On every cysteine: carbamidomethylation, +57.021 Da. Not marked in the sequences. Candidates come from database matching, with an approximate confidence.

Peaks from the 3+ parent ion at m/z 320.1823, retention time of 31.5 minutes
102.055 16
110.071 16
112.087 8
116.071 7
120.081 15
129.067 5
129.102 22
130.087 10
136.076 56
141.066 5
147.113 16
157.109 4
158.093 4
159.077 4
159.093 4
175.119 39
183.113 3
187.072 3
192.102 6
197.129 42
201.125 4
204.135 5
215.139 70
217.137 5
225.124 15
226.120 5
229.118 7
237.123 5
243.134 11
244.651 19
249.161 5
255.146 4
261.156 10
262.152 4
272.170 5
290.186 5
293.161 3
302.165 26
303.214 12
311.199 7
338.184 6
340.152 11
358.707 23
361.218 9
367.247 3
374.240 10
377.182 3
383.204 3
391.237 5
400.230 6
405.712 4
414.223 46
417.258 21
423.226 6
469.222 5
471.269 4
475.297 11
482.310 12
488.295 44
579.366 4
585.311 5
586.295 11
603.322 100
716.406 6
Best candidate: IELDANKR
Confidence in the match: 99%
Alternative assignments: none
Modifications: none; Chemical formula: C40H71N13O14; Theoretical neutral mass: 957.5243 Da; Precursor mass error: +0.8 ppm; Matched intensity: 60%; Observed mass: 957.525 Da; Stretches of unproven order: none
Interpreted peaks: y1 = 175.119; y2 = 303.214; y3 = 417.258; y4 = 488.295; y4 2+ = 244.651; y5 = 603.322; y5 2+ = 302.165; y6 = 716.406; y6 2+ = 358.707; y7 2+ = 423.226; b2 = 243.134; y1-H2O = 157.109; y1-NH3 = 158.093; y3-NH3 = 400.230; y4-NH3 = 471.269; y5-H2O = 585.311; y5-NH3 = 586.295; y5-H2O 2+ = 293.161; y7-H2O 2+ = 414.223; b2-H2O = 225.124; a2 = 215.139; internal DA-CO = 159.077; internal DA = 187.072; internal LD-CO = 201.125; internal LD = 229.118; imm(E) = 102.055; imm(R-NH3) = 112.087

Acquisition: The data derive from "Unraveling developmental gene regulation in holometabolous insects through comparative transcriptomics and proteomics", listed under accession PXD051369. Sample: Bombyx mori. The protease used was trypsin. MS/MS on Orbitrap Exploris 480, fragmentation by HCD.